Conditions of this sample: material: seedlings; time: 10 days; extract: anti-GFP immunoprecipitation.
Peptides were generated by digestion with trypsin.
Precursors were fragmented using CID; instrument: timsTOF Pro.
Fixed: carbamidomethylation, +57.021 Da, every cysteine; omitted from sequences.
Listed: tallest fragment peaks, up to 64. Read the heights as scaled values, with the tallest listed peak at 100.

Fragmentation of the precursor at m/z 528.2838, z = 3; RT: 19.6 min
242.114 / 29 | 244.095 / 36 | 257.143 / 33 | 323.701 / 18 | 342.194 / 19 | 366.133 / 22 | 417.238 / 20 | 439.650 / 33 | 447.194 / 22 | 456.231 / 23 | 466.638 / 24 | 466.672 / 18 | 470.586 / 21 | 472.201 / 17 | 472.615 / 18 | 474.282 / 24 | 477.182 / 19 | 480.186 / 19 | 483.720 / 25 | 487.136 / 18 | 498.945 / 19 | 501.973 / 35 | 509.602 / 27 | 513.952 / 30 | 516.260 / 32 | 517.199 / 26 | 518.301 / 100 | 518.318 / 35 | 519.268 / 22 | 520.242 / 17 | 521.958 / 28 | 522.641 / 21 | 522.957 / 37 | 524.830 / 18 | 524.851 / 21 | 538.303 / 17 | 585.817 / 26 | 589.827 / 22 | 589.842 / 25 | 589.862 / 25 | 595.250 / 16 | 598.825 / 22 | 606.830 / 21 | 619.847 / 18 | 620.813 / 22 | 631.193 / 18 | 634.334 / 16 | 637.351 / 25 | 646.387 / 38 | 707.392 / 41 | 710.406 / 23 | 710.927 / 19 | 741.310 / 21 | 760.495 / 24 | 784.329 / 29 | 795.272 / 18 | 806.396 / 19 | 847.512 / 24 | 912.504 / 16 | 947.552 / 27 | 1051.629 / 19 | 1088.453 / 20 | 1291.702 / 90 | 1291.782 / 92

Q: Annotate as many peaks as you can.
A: y3 +ELR = 417.238 | y4 +T = 518.301 | y5 +K = 646.387 | y5++ = 323.701 | y8 +TSL = 947.552 | y8++ = 474.282 | y11 +NET = 1291.702 | y12++ +K = 710.406 | y11-H2O++ = 637.351

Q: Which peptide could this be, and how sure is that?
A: YKNETTSLKTELR, probability 98%

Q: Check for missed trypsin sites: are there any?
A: 2 (after K2 and K9).

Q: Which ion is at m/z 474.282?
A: m/z 474.282 represents y8++, namely the last 8 residues (TSLKTELR), charge 2+.